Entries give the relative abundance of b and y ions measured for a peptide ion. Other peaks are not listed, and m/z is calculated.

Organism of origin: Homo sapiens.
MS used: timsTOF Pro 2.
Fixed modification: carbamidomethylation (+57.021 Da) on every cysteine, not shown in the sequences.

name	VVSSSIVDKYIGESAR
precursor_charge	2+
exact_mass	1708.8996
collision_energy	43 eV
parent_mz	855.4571
mass | Height | Annotation
:-: | :-: | :-:
333.188 | 6850 | y(3)
519.252 | 4665 | y(5)
632.336 | 9999 | y(6)
672.393 | 4665 | b(7)
787.420 | 3818 | b(8)
795.400 | 3274 | y(7)
923.495 | 7636 | y(8)
1038.521 | 7939 | y(9)
1078.578 | 3635 | b(10)
1137.590 | 5209 | y(10)
1191.662 | 2605 | b(11)
1248.683 | 3940 | b(12)
1250.674 | 2242 | y(11)
1377.726 | 6240 | b(13)
1511.770 | 7089 | y(14)

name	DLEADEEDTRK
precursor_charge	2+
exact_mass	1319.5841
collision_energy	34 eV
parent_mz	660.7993
mass | Height | Annotation
:-: | :-: | :-:
303.214 | 3894 | y(2)
404.262 | 3296 | y(3)
519.289 | 9999 | y(4)
648.331 | 2285 | y(5)
673.268 | 2434 | b(6)
777.374 | 4943 | y(6)
892.401 | 2510 | y(7)
963.438 | 2397 | y(8)
1092.480 | 2434 | y(9)

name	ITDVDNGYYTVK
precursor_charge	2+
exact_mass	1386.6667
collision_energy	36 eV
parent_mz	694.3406
mass | Height | Annotation
:-: | :-: | :-:
330.166 | 7074 | b(3)
347.229 | 7485 | y(3)
429.234 | 9999 | b(4)
510.292 | 4560 | y(4)
544.261 | 5673 | b(5)
673.356 | 702 | y(5)
730.377 | 7074 | y(6)
844.420 | 3215 | y(7)
959.447 | 4094 | y(8)
1058.515 | 1228 | y(9)
1173.542 | 3332 | y(10)
1274.590 | 6957 | y(11)

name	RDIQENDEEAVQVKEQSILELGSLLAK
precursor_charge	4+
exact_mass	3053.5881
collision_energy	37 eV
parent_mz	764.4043
mass | Height | Annotation
:-: | :-: | :-:
513.278 | 6489 | b(4)
531.350 | 5297 | y(5)
588.372 | 9999 | y(6)
830.498 | 1548 | y(8)
943.582 | 4523 | y(9)
1129.476 | 4523 | b(9)
1299.581 | 5771 | b(11)

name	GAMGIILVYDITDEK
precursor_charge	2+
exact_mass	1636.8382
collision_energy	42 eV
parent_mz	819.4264
mass | Height | Annotation
:-: | :-: | :-:
260.106 | 3183 | b(3)
317.128 | 8529 | b(4)
430.212 | 4855 | b(5)
492.230 | 5590 | y(4)
543.296 | 5712 | b(6)
605.314 | 5263 | y(5)
656.380 | 3755 | b(7)
720.341 | 3427 | y(6)
755.448 | 3999 | b(8)
883.404 | 5141 | y(7)
982.473 | 3103 | y(8)
1095.557 | 8202 | y(9)
1208.641 | 9999 | y(10)
1378.746 | 2245 | y(12)

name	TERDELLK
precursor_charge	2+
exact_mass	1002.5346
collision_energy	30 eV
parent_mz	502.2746
mass | Height | Annotation
:-: | :-: | :-:
260.197 | 846 | y(2)
373.281 | 5805 | y(3)
502.226 | 384 | b(4)
502.324 | 961 | y(4)
617.350 | 4231 | y(5)
631.268 | 1769 | b(5)
744.352 | 9999 | b(6)
773.452 | 3115 | y(6)
857.436 | 384 | b(7)

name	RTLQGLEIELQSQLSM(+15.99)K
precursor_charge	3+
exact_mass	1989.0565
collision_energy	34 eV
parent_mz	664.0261
mass | Height | Annotation
:-: | :-: | :-:
278.664 | 5356 | b(5)^2
294.148 | 4602 | y(2)
381.180 | 7182 | y(3)
419.210 | 5478 | y(7)^2
456.269 | 8412 | b(8)^2
494.264 | 4563 | y(4)
499.299 | 4602 | b(4)
520.790 | 5356 | b(9)^2
556.320 | 1904 | b(5)
577.332 | 7065 | b(10)^2
622.323 | 4245 | y(5)
669.404 | 4523 | b(6)
709.355 | 5317 | y(6)
798.447 | 6943 | b(7)
837.413 | 516 | y(7)
911.531 | 2898 | b(8)
922.483 | 9999 | b(16)^2
950.498 | 2739 | y(8)
1040.573 | 3532 | b(9)
1079.540 | 3889 | y(9)
1153.658 | 2103 | b(10)
1321.667 | 3293 | y(11)
1434.751 | 3254 | y(12)

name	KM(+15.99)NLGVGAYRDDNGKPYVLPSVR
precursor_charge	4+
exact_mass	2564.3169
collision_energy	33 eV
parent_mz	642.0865
mass | Height | Annotation
:-: | :-: | :-:
458.272 | 4423 | y(4)
465.774 | 9999 | y(8)^2
571.356 | 1058 | y(5)
670.425 | 3108 | y(6)
716.376 | 3364 | b(7)
754.352 | 4101 | b(14)^2
818.399 | 5576 | b(15)^2
833.488 | 2019 | y(7)
930.541 | 1922 | y(8)
953.992 | 6284 | y(17)^2